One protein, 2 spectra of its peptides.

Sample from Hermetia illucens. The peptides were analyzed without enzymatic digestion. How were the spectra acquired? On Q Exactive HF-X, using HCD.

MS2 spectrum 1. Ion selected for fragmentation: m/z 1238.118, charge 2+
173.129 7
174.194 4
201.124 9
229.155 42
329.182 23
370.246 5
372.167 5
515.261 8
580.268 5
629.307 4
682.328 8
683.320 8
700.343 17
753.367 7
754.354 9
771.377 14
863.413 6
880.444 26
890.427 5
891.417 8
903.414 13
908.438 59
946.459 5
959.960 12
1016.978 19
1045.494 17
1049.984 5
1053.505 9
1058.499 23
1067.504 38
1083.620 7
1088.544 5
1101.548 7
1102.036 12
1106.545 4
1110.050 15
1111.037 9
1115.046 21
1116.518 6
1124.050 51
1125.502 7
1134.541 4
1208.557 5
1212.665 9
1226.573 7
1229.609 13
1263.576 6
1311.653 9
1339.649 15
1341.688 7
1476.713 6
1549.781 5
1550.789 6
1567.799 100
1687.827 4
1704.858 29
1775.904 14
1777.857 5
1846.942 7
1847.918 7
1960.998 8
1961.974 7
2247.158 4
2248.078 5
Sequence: SLQWNAAHPEEEREQINTLPL - near certain, 99%
Peak assignments: 173.129 [a2+]; 201.124 [b2+]; 229.155 [y2+]; 329.182 [b3+]; 372.167 [internal-WNA]; 515.261 [b4+]; 629.307 [b5+]; 682.328 [b6-H2O+]; 683.320 [b6-NH3+]; 700.343 [b6+]; 753.367 [b7-H2O+]; 754.354 [b7-NH3+]; 771.377 [b7+]; 880.444 [a8+]; 890.427 [b8-H2O+]; 891.417 [b8-NH3+]; 903.414 [b15++]; 908.438 [b8+]; 959.960 [b16++]; 1016.978 [b17++]; 1058.499 [b18-H2O++]; 1067.504 [b18++]; 1083.620 [y9+]; 1106.545 [a10+]; 1115.046 [b19-H2O++]; 1116.518 [b10-H2O+]; 1124.050 [b19++]; 1134.541 [b10+]; 1212.665 [y10+]; 1229.609 [parent-NH3++]; 1263.576 [b11+]; 1341.688 [y11+]; 1549.781 [y13-H2O+]; 1550.789 [y13-NH3+]; 1567.799 [y13+]; 1687.827 [y14-NH3+]; 1704.858 [y14+]; 1775.904 [y15+]; 1846.942 [y16+]; 1960.998 [y17+]

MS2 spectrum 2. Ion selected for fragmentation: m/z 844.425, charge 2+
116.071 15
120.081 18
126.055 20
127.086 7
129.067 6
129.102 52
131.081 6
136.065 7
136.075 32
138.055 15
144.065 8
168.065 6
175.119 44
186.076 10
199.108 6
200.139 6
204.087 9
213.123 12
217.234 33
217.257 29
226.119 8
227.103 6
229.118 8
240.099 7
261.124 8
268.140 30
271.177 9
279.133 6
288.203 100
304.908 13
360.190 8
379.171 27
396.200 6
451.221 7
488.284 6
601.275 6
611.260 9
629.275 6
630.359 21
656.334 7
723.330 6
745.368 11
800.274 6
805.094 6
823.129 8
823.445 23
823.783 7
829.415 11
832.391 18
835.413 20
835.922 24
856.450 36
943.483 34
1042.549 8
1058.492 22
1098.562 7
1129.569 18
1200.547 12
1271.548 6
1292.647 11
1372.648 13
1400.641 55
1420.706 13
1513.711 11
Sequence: [-17.0265]-QRQYSVSPEAAAEIR - near certain, 99%
Peak assignments: 136.075 [imm Y]; 175.119 [y1+]; 199.108 [internal-PE-CO]; 227.103 [internal-PE]; 268.140 [b2+]; 271.177 [y2-NH3+]; 288.203 [y2+]; 379.171 [b3-NH3+]; 396.200 [b3+]; 488.284 [y4+]; 629.275 [b5-NH3+]; 630.359 [y6+]; 745.368 [b6+]; 832.391 [b7+]; 835.413 [parent-H2O++]; 835.922 [parent-NH3++]; 856.450 [y8+]; 943.483 [y9+]; 1042.549 [y10+]; 1058.492 [b9+]; 1129.569 [y11+]; 1200.547 [b11+]; 1292.647 [y12+]; 1372.648 [a13+]; 1400.641 [b13+]; 1420.706 [y13+]; 1513.711 [b14+]

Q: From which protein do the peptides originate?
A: Pupal cuticle protein Edg-78E (HERILL_LOCUS13174, A0A7R8Z2D0).

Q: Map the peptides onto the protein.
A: QRQYSVSPEAAAEIR (17-31), SLQWNAAHPEEEREQINTLPL (110-130).

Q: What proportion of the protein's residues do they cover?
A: 27% coverage, from 36 of 133 residues.